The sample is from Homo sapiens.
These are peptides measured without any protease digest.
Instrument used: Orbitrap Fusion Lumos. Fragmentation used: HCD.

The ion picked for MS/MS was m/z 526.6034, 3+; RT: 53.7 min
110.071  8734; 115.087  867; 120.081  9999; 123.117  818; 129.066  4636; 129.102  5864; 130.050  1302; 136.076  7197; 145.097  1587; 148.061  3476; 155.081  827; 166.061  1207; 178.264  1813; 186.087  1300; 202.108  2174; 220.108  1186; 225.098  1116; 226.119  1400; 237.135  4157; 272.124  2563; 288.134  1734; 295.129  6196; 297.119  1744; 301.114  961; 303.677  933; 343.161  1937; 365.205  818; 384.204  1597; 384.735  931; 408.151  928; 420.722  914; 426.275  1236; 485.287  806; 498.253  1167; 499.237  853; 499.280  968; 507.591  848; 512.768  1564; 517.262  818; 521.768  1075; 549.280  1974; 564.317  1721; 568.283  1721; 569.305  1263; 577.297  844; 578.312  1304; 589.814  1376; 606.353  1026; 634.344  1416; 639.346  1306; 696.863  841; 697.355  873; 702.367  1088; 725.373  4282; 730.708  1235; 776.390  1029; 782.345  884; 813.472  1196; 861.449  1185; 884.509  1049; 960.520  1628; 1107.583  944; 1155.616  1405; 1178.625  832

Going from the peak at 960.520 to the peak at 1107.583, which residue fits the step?
The gap is 147.063, which matches phenylalanine (F), residue mass 147.068.

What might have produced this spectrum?
GAGDVAFVKHSTIFE, 99%

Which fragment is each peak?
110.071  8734 imm(H); 115.087  867 ?; 120.081  9999 imm(F); 123.117  818 ?; 129.066  4636 b2; 129.102  5864 ?; 130.050  1302 y1-H2O; 136.076  7197 ?; 145.097  1587 ?; 148.061  3476 y1; 155.081  827 ?; 166.061  1207 ?; 178.264  1813 ?; 186.087  1300 b3; 202.108  2174 ?; 220.108  1186 ?; 225.098  1116 ?; 226.119  1400 ?; 237.135  4157 ?; 272.124  2563 int GDV; 288.134  1734 ?; 295.129  6196 y2; 297.119  1744 ?; 301.114  961 b4; 303.677  933 ?; 343.161  1937 int AGDV; 365.205  818 ?; 384.204  1597 ?; 384.735  931 ?; 408.151  928 ?; 420.722  914 ?; 426.275  1236 ?; 485.287  806 ?; 498.253  1167 ?; 499.237  853 ?; 499.280  968 ?; 507.591  848 ?; 512.768  1564 ?; 517.262  818 ?; 521.768  1075 ?; 549.280  1974 ?; 564.317  1721 ?; 568.283  1721 ?; 569.305  1263 ?; 577.297  844 ?; 578.312  1304 ?; 589.814  1376 y10^2; 606.353  1026 ?; 634.344  1416 ?; 639.346  1306 y11^2; 696.863  841 y12^2; 697.355  873 ?; 702.367  1088 ?; 725.373  4282 y13^2; 730.708  1235 ?; 776.390  1029 ?; 782.345  884 ?; 813.472  1196 ?; 861.449  1185 y7; 884.509  1049 ?; 960.520  1628 y8; 1107.583  944 y9; 1155.616  1405 ?; 1178.625  832 y10